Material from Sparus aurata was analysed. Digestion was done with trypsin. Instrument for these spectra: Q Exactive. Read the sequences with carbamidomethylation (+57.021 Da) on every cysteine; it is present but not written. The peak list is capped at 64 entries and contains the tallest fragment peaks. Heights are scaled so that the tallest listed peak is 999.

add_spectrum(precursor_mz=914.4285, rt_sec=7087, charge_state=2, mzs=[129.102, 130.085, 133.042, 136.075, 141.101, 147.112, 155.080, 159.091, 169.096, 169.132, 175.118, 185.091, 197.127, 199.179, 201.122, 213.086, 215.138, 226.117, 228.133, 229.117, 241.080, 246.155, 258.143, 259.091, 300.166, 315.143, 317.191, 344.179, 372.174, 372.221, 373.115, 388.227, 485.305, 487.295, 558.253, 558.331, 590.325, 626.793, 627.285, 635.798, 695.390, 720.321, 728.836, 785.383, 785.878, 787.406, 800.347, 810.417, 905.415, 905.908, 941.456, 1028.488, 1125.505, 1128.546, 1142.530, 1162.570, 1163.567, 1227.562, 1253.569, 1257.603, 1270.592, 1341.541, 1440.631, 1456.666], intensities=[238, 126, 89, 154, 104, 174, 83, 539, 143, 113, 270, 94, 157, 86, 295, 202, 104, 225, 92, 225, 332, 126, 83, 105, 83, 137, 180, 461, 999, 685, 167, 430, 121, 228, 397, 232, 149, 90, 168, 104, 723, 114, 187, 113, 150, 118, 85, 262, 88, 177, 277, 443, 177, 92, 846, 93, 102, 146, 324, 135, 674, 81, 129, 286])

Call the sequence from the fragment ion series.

A precursor at m/z 914.4285 with charge 2+ means a neutral mass of 1826.842 Da.

The y-ion series, read from the C-terminus, with a start of 19.018 (water plus a proton):
y1 175.118: +156.100 = R
y2 246.155: +71.037 = A
y3 317.191: +71.036 = A
y4 388.227: +71.036 = A
y5 487.295: +99.068 = V
y6 558.331: +71.036 = A
y7 695.390: +137.059 = H
y8 810.417: +115.027 = D
y9 941.456: +131.039 = M
y10 1028.488: +87.032 = S
y11 1142.530: +114.042 = N
y12 1270.592: +128.062 = Q
y13 1456.666: +186.074 = W
Intact peptide (MH+) less the final y ion: 371.18 = an unread stretch

Here is the b series, read from the N-terminus and starting from a proton (1.007):
b2 259.091: +258.084 = maybe E + E
b3 372.174: +113.083 = L/I
b4 558.253: +186.079 = W
b6 800.347: +242.094 = a gap that fits N + Q (order open)
b? 1341.541: +541.194 = an unread stretch

From these steps alone: [258.084 Da]LWQNSMDHAVAAAR. Leu and Ile weigh the same, so both are written L.

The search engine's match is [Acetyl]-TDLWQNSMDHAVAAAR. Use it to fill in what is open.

[Acetyl]-TD accounts for the 258.084 gap (calc. 258.085).
Total: 1826.837 Da calculated, 1826.842 Da from the precursor.

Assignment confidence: 0.99
Identified fragments:
  159.091 imm(W)
  175.118 y(1)
  201.122 internal-DL-CO
  229.117 internal-DL
  241.080 b(2)-H2O
  246.155 y(2)
  259.091 b(2)
  300.166 y(3)-NH3
  315.143 internal-WQ
  317.191 y(3)
  344.179 a(3)
  372.174 b(3)
  388.227 y(4)
  487.295 y(5)
  558.253 b(4)
  558.331 y(6)
  626.793 y(12)-H2O^2
  627.285 y(12)-NH3^2
  635.798 y(12)^2
  695.390 y(7)
  720.321 y(13)-NH3^2
  728.836 y(13)^2
  785.383 y(14)^2
  785.878 y(14)^2+i
  800.347 b(6)
  810.417 y(8)
  905.415 parent-H2O^2
  905.908 parent-NH3^2
  941.456 y(9)
  1028.488 y(10)
  1125.505 y(11)-NH3
  1142.530 y(11)
  1253.569 y(12)-NH3
  1270.592 y(12)
  1341.541 b(11)
  1456.666 y(13)